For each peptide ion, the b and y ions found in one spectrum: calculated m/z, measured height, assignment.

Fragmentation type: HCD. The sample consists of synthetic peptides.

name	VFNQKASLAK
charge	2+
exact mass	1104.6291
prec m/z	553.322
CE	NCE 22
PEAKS
* 959.531 <0.33> [b_9]
* 888.494 <0.15> [b_8]
* 859.500 <0.79> [y_8]
* 775.410 <0.07> [b_7]
* 745.457 <0.18> [y_7]
* 688.378 <0.07> [b_6]
* 617.398 <0.22> [y_6]
* 503.788 <0.98> [y_9^2+]
* 489.303 <0.23> [y_5]
* 489.246 <0.10> [b_4]
* 480.269 <0.06> [b_9^2+]
* 430.253 <1.00> [y_8^2+]
* 418.266 <0.17> [y_4]
* 361.187 <0.10> [b_3]
* 331.234 <0.04> [y_3]
* 247.144 <0.42> [b_2]
* 218.150 <0.20> [y_2]
* 147.113 <0.34> [y_1]

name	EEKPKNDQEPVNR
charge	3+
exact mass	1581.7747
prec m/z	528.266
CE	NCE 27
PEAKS
* 1098.506 <0.03> [b_9]
* 971.454 <0.04> [y_8]
* 857.411 <0.03> [y_7]
* 742.384 <0.09> [y_6]
* 727.373 <0.02> [y_12^2+]
* 662.852 <0.21> [y_11^2+]
* 614.326 <0.24> [y_5]
* 598.805 <0.63> [y_10^2+]
* 550.278 <0.05> [y_9^2+]
* 549.757 <0.05> [b_9^2+]
* 485.283 <1.00> [y_4]
* 421.206 <0.04> [b_7^2+]
* 388.230 <0.04> [y_3]
* 289.162 <0.06> [y_2]
* 259.092 <0.03> [b_2]
* 243.145 <0.32> [y_4^2+]
* 175.119 <0.03> [y_1]

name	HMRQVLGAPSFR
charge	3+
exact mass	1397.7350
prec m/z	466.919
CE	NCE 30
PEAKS
* 893.477 <0.15> [b_8]
* 846.483 <0.02> [y_8]
* 822.440 <0.12> [b_7]
* 747.415 <0.25> [y_7]
* 652.335 <0.25> [b_5]
* 634.331 <1.00> [y_6]
* 631.345 <0.80> [y_11^2+]
* 577.309 <0.11> [y_5]
* 565.825 <0.24> [y_10^2+]
* 553.266 <0.07> [b_4]
* 506.272 <0.78> [y_4]
* 447.242 <0.26> [b_8^2+]
* 425.208 <0.06> [b_3]
* 411.724 <0.35> [b_7^2+]
* 409.219 <0.15> [y_3]
* 383.213 <0.31> [b_6^2+]
* 374.211 <0.01> [y_7^2+]
* 326.671 <0.56> [b_5^2+]
* 322.187 <0.01> [y_2]
* 289.158 <0.02> [y_5^2+]
* 277.137 <0.26> [b_4^2+]
* 269.107 <0.04> [b_2]
* 253.640 <0.35> [y_4^2+]
* 213.108 <0.01> [b_3^2+]
* 175.119 <0.20> [y_1]

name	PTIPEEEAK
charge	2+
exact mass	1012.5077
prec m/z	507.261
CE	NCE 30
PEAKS
* 867.409 <0.01> [b_8]
* 796.372 <0.04> [b_7]
* 702.330 <1.00> [y_6]
* 605.278 <0.05> [y_5]
* 476.235 <0.05> [y_4]
* 351.669 <0.26> [y_6^2+]
* 347.193 <0.03> [y_3]
* 312.192 <0.14> [b_3]
* 218.150 <0.16> [y_2]
* 199.108 <0.34> [b_2]
* 147.113 <0.13> [y_1]

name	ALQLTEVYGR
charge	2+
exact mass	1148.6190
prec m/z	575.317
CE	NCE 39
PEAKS
* 965.505 <0.27> [y_8]
* 837.446 <0.69> [y_7]
* 724.362 <1.00> [y_6]
* 623.315 <0.36> [y_5]
* 494.272 <0.53> [y_4]
* 395.204 <0.34> [y_3]
* 313.187 <0.24> [b_3]
* 312.161 <0.02> [y_5^2+]
* 232.140 <0.18> [y_2]
* 185.128 <0.36> [b_2]
* 175.119 <0.25> [y_1]

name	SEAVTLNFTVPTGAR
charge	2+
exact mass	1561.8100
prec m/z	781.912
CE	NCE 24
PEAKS
* 1346.743 <0.05> [y_13]
* 1275.706 <0.08> [y_12]
* 1176.637 <0.71> [y_11]
* 1159.599 <0.06> [b_11]
* 1075.589 <0.38> [y_10]
* 1062.547 <0.05> [b_10]
* 962.505 <0.82> [y_9]
* 862.430 <0.08> [b_8]
* 848.462 <0.38> [y_8]
* 715.362 <0.04> [b_7]
* 701.394 <0.45> [y_7]
* 673.875 <0.03> [y_13^2+]
* 638.356 <0.05> [y_12^2+]
* 601.319 <0.08> [b_6]
* 600.346 <0.20> [y_6]
* 588.822 <0.03> [y_11^2+]
* 538.298 <0.02> [y_10^2+]
* 501.278 <1.00> [y_5]
* 488.235 <0.13> [b_5]
* 404.225 <0.01> [y_4]
* 387.187 <0.20> [b_4]
* 303.178 <0.03> [y_3]
* 288.119 <0.50> [b_3]
* 217.082 <0.15> [b_2]
* 175.119 <0.03> [y_1]

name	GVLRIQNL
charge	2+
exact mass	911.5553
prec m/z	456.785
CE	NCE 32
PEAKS
* 781.468 <0.56> [b_7]
* 756.473 <1.00> [y_6]
* 667.425 <0.79> [b_6]
* 643.389 <0.36> [y_5]
* 539.366 <0.19> [b_5]
* 426.282 <0.41> [b_4]
* 374.203 <0.06> [y_3]
* 270.187 <0.07> [b_5^2+]
* 246.145 <0.16> [y_2]
* 157.097 <0.28> [b_2]
* 132.102 <0.22> [y_1]

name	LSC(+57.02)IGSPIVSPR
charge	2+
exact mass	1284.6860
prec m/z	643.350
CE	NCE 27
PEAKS
* 1172.609 <0.03> [y_11]
* 1085.577 <0.08> [y_10]
* 927.497 <0.03> [b_9]
* 925.547 <0.28> [y_9]
* 828.428 <0.01> [b_8]
* 812.462 <1.00> [y_8]
* 755.441 <0.20> [y_7]
* 668.409 <0.59> [y_6]
* 618.292 <0.04> [b_6]
* 586.808 <0.03> [y_11^2+]
* 571.356 <0.02> [y_5]
* 543.292 <0.16> [y_10^2+]
* 531.260 <0.03> [b_5]
* 474.238 <0.06> [b_4]
* 458.272 <0.07> [y_4]
* 361.154 <0.28> [b_3]
* 359.204 <0.24> [y_3]
* 334.708 <0.01> [y_6^2+]
* 272.172 <0.08> [y_2]
* 201.123 <0.05> [b_2]
* 175.119 <0.02> [y_1]

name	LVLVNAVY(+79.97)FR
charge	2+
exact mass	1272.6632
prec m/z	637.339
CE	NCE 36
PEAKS
* 1160.586 <0.02> [y_9]
* 1061.518 <0.36> [y_8]
* 948.434 <0.42> [y_7]
* 849.365 <0.84> [y_6]
* 735.323 <0.36> [y_5]
* 664.285 <0.32> [y_4]
* 565.217 <0.20> [y_3]
* 425.312 <0.01> [b_4]
* 326.244 <0.24> [b_3]
* 322.187 <0.05> [y_2]
* 213.160 <1.00> [b_2]
* 175.119 <0.14> [y_1]

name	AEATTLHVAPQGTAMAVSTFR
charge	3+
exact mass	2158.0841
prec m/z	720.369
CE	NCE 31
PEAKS
* 1040.519 <0.21> [y_10]
* 983.498 <0.08> [y_9]
* 894.468 <0.46> [b_9]
* 882.450 <0.34> [y_8]
* 823.431 <0.31> [b_8]
* 811.413 <0.80> [y_7]
* 724.362 <0.17> [b_7]
* 680.373 <1.00> [y_6]
* 633.319 <0.03> [y_12^2+]
* 609.336 <0.72> [y_5]
* 520.763 <0.02> [y_10^2+]
* 510.267 <0.60> [y_4]
* 447.738 <0.03> [b_9^2+]
* 423.235 <0.12> [y_3]
* 406.210 <0.04> [y_7^2+]
* 373.172 <0.03> [b_4]
* 322.187 <0.06> [y_2]
* 272.124 <0.09> [b_3]
* 201.087 <0.39> [b_2]
* 175.119 <0.23> [y_1]

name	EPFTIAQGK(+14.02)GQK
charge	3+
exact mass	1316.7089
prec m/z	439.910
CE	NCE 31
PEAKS
* 944.552 <0.04> [y_9]
* 843.505 <0.18> [y_8]
* 730.421 <1.00> [y_7]
* 659.383 <0.29> [y_6]
* 546.314 <0.38> [y_10^2+]
* 531.325 <0.42> [y_5]
* 474.303 <0.01> [y_4]
* 472.780 <0.61> [y_9^2+]
* 422.256 <0.66> [y_8^2+]
* 365.714 <0.84> [y_7^2+]
* 332.193 <0.05> [y_3]
* 330.195 <0.15> [y_6^2+]
* 227.103 <0.01> [b_2]
* 147.113 <0.12> [y_1]

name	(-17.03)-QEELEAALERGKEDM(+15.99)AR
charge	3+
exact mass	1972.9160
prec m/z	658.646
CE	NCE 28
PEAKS
* 867.409 <0.06> [b_8]
* 822.377 <0.02> [y_7]
* 802.907 <0.21> [y_14^2+]
* 754.325 <0.02> [b_7]
* 746.365 <0.81> [y_13^2+]
* 683.288 <0.06> [b_6]
* 681.843 <1.00> [y_12^2+]
* 646.325 <0.44> [y_11^2+]
* 612.251 <0.09> [b_5]
* 610.806 <0.25> [y_10^2+]
* 554.264 <0.10> [y_9^2+]
* 508.218 <0.02> [y_4]
* 489.743 <0.07> [y_8^2+]
* 483.209 <0.17> [b_4]
* 393.191 <0.04> [y_3]
* 370.124 <0.32> [b_3]
* 241.082 <0.14> [b_2]